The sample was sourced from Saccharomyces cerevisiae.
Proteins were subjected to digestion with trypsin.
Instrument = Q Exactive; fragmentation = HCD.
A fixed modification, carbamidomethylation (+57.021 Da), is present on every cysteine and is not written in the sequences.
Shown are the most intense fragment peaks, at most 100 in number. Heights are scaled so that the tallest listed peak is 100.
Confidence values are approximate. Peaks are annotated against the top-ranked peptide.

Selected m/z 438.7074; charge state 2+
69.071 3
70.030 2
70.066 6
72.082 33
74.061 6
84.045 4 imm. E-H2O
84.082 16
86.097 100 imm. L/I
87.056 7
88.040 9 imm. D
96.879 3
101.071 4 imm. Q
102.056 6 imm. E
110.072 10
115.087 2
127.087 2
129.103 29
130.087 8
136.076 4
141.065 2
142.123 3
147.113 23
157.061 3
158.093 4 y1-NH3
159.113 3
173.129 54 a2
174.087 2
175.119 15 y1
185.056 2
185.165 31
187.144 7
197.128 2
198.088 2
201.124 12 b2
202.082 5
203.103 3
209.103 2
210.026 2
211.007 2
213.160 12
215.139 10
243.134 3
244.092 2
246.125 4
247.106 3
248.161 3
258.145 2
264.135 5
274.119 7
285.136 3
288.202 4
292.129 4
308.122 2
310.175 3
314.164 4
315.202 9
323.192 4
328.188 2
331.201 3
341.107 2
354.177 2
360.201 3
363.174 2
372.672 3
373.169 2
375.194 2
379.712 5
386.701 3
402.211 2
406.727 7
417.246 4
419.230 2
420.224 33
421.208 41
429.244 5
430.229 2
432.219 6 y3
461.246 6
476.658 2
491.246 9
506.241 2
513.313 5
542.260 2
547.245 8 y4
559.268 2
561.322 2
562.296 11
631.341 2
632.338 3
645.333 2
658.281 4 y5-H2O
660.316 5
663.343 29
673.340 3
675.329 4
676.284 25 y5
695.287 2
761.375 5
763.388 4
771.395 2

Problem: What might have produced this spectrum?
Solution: SLEDQER
Reliability: 85%
Lower-ranked matches: anything else (15%)
Another precursor seems to contribute: VLTTTANR (2+, m/z 438.25): b2 213.160, y3 360.201, y4 461.246, y5 562.296, y6 663.343